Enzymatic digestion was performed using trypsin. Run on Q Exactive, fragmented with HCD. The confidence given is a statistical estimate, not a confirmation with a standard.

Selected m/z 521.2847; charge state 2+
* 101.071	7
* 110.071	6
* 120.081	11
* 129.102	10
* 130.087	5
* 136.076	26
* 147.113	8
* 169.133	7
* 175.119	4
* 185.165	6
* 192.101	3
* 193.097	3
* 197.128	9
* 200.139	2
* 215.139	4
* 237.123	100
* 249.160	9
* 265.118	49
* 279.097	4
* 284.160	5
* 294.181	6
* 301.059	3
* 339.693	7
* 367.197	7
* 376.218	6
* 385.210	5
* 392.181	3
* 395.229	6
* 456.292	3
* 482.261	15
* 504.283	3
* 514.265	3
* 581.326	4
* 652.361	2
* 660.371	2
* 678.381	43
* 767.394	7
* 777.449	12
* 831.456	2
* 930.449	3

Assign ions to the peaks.
120.081 -> Imm-F | 129.102 -> y1-H2O+ | 130.087 -> y1-NH3+ | 136.076 -> Imm-Y | 147.113 -> y1+ | 169.133 -> internal-VP-CO | 197.128 -> internal-VP | 237.123 -> a2+ | 265.118 -> b2+ | 284.160 -> internal-PVS | 294.181 -> y2+ | 339.693 -> y6++ | 385.210 -> internal-PVST | 395.229 -> y3+ | 482.261 -> y4+ | 581.326 -> y5+ | 660.371 -> y6-H2O+ | 678.381 -> y6+ | 777.449 -> y7+

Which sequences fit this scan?
TYVPVSTFK [very high]

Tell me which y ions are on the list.
y1, y2, y3, y4, y5, y6 and y7.